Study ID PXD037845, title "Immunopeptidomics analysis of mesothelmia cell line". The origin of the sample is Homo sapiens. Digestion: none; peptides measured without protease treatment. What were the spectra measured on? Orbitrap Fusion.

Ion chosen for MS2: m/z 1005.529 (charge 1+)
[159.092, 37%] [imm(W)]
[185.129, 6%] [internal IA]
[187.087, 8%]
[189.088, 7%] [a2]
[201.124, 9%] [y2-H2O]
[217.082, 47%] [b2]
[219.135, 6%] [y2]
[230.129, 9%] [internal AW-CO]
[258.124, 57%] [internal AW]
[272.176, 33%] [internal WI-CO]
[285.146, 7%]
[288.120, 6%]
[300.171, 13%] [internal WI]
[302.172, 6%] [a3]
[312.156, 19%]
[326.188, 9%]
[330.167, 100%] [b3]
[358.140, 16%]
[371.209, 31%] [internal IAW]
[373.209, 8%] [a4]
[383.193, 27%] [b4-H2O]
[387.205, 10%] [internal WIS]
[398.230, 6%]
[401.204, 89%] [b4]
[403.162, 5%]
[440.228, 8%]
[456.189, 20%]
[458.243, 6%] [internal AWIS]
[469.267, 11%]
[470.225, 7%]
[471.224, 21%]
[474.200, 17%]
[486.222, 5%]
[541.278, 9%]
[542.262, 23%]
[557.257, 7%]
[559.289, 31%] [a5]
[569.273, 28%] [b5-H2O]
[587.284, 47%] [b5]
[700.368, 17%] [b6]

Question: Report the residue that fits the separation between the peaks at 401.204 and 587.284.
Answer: With a residue mass of 186.079, tryptophan (W) matches the gap of 186.080.

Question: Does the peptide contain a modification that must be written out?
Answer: No, nothing to report.

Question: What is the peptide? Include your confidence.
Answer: SEIAWISSI (0.99)